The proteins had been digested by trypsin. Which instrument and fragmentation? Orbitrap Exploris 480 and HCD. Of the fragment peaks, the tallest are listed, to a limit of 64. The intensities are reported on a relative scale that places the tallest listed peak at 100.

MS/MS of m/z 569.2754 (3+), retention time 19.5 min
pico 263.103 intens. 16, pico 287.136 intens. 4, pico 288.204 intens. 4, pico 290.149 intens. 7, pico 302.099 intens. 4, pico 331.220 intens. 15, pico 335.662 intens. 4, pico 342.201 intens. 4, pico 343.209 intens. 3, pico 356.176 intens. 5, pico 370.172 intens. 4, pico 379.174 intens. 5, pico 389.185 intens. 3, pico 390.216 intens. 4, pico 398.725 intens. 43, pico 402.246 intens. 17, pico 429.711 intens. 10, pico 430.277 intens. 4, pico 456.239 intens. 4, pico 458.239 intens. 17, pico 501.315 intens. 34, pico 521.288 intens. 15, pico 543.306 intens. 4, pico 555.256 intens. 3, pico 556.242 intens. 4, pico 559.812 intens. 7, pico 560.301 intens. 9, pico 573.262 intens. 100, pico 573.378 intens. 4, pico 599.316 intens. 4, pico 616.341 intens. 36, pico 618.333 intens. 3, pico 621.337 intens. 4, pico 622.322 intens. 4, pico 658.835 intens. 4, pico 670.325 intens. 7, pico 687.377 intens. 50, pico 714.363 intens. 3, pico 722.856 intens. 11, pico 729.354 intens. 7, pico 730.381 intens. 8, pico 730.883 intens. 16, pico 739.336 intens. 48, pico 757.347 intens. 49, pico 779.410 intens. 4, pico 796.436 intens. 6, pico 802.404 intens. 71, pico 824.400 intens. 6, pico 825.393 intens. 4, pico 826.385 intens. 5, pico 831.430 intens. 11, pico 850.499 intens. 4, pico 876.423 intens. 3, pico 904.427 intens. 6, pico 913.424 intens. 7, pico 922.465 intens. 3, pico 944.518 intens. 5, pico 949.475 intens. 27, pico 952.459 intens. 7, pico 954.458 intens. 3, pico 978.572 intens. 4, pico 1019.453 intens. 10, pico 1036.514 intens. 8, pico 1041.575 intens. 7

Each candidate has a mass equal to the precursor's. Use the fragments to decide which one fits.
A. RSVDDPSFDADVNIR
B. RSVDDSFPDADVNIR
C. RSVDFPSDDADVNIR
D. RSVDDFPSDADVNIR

Option: A; peptide: RSVDDPSFDADVNIR. Number of matched b and y ions: 18 for A, 12 for B, 10 for C and 12 for D.

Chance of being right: 0.99
Marked peaks:
int. FD 263.103
b5++ 287.136
y2+ 288.204
int. DAD 302.099
b6++ 335.662
b3+ 343.209
b7-H2O++ 370.172
b7++ 379.174
y3+ 402.246
b4+ 458.239
y4+ 501.315
b5-H2O+ 555.256
b5-NH3+ 556.242
b5+ 573.262
y5-NH3+ 599.316
y5+ 616.341
b6+ 670.325
y6+ 687.377
a7+ 729.354
b7-H2O+ 739.336
b7+ 757.347
y7+ 802.404
a8+ 876.423
b8+ 904.427
y8+ 949.475
b9+ 1019.453
y9+ 1036.514